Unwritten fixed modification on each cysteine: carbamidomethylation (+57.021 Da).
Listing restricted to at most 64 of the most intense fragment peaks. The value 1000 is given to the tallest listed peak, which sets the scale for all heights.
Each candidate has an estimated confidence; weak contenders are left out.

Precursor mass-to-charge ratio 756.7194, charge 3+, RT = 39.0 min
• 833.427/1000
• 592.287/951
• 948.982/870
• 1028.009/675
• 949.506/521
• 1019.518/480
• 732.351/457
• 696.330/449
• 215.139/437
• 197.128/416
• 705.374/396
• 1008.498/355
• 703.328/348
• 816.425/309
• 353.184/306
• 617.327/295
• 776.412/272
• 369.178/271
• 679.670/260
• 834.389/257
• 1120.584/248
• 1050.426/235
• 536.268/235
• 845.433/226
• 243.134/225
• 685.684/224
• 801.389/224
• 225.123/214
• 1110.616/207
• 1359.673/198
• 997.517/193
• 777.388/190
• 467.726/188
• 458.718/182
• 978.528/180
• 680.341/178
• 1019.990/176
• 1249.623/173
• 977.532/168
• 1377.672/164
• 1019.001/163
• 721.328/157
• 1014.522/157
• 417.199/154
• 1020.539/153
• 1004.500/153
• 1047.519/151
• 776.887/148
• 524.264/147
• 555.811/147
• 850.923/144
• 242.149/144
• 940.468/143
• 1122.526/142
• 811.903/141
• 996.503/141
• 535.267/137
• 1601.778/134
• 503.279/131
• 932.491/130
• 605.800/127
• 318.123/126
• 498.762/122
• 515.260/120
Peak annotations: 535.267 (y4), 592.287 (y5), 705.374 (y6), 353.184 (y6++), 776.412 (y7), 833.427 (y8), 932.491 (y9), 1019.518 (y10), 1120.584 (y11), 1249.623 (y12), 1377.672 (y13), 1601.778 (y15), 801.389 (y15++), 850.923 (y16++), 948.982 (y18++), 243.134 (b2), 318.123 (y2-NH3), 1359.673 (y13-H2O), 680.341 (y13-H2O++), 940.468 (y18-NH3++), 1004.500 (y19-NH3++), 225.123 (b2-H2O), 215.139 (a2), 197.128 (int PV), 242.149 (int LQ), 417.199 (int ETSV), 536.268 (y4 13C)
Leading candidate: ELQPVVSHQETSVGALGSLCR isolated at M+1 (confidence 70%); ELQ[Deamidated]PVVSHQETSVGALGSLCR (confidence 20%)
Measured neutral mass: 2267.136 Da (M+1 peak)

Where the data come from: Taxon: Homo sapiens. Experimental condition: run type: fraction series; material: cell lysate tryptic digest; method: 2D SCX-RP UHPLC-MS/MS, short gradients; fraction: SCX 50 mM salt step. Proteolysis: trypsin. Fragmentation method: HCD.